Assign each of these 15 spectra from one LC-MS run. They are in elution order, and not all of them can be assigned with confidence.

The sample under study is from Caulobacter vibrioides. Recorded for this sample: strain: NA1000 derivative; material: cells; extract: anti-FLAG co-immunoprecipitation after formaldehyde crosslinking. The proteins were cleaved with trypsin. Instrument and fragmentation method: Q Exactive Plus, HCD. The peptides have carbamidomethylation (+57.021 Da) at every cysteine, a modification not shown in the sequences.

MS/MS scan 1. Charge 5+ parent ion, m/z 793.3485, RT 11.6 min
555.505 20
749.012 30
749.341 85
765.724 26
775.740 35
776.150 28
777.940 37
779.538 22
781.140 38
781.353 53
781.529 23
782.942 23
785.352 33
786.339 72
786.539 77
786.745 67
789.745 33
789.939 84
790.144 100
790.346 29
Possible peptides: no confident match

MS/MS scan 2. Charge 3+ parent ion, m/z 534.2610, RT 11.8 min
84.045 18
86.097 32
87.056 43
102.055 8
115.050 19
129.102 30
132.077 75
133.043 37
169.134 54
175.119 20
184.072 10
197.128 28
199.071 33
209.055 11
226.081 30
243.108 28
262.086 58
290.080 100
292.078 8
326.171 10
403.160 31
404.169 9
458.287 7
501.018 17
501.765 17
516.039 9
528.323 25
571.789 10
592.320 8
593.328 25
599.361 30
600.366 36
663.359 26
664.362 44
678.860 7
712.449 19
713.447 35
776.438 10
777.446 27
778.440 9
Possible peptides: unknown

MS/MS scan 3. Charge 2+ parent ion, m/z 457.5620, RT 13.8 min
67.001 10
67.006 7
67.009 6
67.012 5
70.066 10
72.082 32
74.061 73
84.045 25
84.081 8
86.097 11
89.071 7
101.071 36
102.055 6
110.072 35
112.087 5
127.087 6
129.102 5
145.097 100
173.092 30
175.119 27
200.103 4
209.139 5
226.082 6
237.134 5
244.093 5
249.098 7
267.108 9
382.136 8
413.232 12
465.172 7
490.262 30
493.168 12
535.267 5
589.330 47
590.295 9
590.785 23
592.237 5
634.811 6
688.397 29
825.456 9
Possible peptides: no reliable match

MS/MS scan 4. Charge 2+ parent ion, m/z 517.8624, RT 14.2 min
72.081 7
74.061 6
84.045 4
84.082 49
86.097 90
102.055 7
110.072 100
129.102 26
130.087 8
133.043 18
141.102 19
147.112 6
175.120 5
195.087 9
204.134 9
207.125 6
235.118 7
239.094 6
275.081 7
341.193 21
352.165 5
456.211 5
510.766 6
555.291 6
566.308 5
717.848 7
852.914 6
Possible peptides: no confident match

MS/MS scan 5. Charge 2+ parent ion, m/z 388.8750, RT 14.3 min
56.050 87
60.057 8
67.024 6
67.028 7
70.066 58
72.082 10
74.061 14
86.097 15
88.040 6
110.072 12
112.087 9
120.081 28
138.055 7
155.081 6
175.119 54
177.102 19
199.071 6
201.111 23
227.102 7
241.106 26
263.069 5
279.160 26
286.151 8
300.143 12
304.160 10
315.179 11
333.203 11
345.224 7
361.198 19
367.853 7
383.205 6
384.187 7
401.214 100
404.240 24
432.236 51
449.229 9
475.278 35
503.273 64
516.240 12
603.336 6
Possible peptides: unassigned
A peptide near this m/z would explain some peaks: RGFAAM[+15.9949]DPER (3+), giving y1 175.119, y2 304.160, b3 361.198, y3 401.214, b4 432.236, b5 503.273, y4 516.240

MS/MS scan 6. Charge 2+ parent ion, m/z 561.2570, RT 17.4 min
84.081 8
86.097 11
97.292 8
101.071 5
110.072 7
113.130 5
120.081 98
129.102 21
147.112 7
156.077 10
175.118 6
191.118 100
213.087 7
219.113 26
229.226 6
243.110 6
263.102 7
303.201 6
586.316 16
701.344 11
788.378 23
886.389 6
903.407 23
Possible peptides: no peptide assigned

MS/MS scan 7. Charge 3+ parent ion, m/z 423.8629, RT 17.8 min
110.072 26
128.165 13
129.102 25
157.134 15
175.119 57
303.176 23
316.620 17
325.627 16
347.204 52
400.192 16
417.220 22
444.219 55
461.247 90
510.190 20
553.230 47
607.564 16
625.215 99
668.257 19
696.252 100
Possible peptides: unknown

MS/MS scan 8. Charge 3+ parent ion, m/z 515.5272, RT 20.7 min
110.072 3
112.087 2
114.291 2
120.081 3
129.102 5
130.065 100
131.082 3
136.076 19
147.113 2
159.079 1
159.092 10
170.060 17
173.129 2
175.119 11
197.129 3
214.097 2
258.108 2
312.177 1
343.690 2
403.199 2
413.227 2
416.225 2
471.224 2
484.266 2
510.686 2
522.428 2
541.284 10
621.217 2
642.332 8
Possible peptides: no confident match

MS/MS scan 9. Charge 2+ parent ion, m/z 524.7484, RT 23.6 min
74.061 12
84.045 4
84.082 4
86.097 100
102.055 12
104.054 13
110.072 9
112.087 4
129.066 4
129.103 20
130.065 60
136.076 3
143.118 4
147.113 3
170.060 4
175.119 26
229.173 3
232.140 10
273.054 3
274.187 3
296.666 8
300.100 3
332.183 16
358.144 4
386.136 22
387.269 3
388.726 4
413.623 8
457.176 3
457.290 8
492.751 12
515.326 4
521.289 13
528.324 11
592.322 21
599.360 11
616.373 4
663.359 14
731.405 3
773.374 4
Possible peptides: no peptide assigned

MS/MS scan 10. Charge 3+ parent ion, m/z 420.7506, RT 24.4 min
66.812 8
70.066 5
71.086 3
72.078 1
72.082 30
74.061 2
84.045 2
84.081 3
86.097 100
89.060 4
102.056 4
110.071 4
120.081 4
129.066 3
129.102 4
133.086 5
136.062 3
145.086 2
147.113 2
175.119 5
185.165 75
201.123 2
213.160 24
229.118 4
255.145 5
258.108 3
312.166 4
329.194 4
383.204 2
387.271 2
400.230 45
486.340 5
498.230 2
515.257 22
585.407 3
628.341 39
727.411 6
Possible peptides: no reliable match
A peptide near this m/z would explain some peaks: LVIDAGPR (2+), giving y1 175.119, b2 213.160, y3 329.194, y4 400.230, y5 515.257, y6 628.341, y7 727.411

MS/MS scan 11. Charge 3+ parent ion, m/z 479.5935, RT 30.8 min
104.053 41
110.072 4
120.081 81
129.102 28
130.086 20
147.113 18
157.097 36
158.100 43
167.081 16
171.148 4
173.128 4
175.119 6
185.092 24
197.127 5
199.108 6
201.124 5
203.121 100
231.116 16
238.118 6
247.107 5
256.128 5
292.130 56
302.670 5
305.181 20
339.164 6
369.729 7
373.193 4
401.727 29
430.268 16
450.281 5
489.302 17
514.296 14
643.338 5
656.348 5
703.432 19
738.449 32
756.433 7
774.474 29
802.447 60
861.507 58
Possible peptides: unknown

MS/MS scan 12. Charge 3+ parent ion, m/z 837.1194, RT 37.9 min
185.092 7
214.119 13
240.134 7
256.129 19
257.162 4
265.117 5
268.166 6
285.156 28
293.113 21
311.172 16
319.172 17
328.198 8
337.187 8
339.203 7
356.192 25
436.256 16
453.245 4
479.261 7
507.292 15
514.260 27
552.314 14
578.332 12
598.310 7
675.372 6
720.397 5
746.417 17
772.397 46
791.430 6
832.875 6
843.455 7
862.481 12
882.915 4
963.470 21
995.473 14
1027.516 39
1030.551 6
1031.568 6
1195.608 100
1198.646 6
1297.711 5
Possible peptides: unidentified

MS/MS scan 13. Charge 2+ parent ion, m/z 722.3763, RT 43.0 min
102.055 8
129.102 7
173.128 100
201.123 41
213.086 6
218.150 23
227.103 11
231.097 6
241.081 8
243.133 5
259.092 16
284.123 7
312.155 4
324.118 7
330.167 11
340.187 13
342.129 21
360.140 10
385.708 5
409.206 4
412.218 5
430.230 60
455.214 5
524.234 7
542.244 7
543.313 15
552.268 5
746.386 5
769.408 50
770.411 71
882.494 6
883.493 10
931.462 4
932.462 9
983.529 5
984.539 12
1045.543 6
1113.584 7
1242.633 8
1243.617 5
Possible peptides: unassigned
A peptide near this m/z would explain some peaks: SIEETLPELPDAK (2+), giving b2 201.123, y2 218.150, b3 330.167, y4 430.230, y5 543.313, y7 769.408, y8 882.494

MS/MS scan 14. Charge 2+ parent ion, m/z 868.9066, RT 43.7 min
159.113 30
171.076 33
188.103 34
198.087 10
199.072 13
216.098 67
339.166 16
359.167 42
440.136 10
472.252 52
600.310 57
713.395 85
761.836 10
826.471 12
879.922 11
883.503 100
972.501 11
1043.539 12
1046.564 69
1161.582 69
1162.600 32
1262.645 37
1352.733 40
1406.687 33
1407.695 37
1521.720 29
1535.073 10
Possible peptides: unassigned

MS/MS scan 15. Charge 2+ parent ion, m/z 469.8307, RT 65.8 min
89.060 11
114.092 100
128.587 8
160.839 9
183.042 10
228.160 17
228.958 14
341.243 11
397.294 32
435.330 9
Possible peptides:
- LKLAKLPR (50%)
Labelled peaks: nothing assigned